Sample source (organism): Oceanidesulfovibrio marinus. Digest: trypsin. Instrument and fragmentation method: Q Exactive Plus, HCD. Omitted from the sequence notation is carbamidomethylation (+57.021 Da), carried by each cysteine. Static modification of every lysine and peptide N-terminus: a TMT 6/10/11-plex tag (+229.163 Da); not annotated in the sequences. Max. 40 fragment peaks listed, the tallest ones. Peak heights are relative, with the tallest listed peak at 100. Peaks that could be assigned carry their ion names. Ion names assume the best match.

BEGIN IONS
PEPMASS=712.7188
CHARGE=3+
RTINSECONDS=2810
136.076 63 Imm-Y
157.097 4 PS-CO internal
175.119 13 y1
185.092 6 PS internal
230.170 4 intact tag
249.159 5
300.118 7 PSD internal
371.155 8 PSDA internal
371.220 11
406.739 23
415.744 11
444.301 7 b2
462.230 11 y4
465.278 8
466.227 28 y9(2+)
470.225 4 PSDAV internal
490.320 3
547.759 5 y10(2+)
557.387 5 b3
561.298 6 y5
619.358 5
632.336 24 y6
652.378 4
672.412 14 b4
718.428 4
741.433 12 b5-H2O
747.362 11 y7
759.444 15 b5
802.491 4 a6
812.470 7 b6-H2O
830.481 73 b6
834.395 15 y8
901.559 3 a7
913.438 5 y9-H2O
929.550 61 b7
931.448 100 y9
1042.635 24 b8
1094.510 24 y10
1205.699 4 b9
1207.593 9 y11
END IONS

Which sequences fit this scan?
TILDSAVLYPSDAVSAER
Estimated probability: 99%

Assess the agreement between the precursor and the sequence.
The theoretical value, m/z 712.7177, yields a relative error of +1.5 ppm.

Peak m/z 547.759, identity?
m/z 547.759 represents y10(2+), namely the last 10 residues (YPSDAVSAER), charge 2+.